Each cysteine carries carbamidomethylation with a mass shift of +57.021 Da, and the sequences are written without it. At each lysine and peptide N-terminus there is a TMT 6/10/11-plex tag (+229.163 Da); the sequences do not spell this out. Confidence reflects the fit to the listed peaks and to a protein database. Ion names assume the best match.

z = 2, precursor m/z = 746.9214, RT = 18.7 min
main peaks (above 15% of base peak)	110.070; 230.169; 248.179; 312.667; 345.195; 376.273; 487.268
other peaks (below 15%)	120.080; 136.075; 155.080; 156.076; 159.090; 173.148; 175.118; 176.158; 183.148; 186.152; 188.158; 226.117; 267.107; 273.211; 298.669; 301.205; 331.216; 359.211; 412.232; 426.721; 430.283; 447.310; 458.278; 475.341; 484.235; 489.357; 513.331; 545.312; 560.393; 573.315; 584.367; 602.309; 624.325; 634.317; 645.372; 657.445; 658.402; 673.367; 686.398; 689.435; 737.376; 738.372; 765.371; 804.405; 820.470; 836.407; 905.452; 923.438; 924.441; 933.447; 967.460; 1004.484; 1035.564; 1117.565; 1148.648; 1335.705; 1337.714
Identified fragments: 376.273 -> y1; 489.357 -> y2; 560.393 -> y3; 689.435 -> y4; 820.470 -> y5; 1035.564 -> y7; 1148.648 -> y8; 345.195 -> b1; 458.278 -> b2; 545.312 -> b3; 673.367 -> b4; 804.405 -> b5; 933.447 -> b6; 1004.484 -> b7; 1117.565 -> b8; 430.283 -> a2; 645.372 -> a4; 905.452 -> a6; 230.169 -> tag ion
Sequence: DLSQMEALK
Assignment confidence: near certain
Mods: only the fixed ones; Formula: C59[13C]8H115N13[15N]2O20S; Monoisotopic mass: 1491.8373 Da; Precursor error: -6.0 ppm

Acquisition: They suggest casein labelled with tandem mass tags (TMT) and measured in four runs, possibly as a method or standard test. The protein sample was treated with trypsin for digestion. Method used for fragmentation: HCD.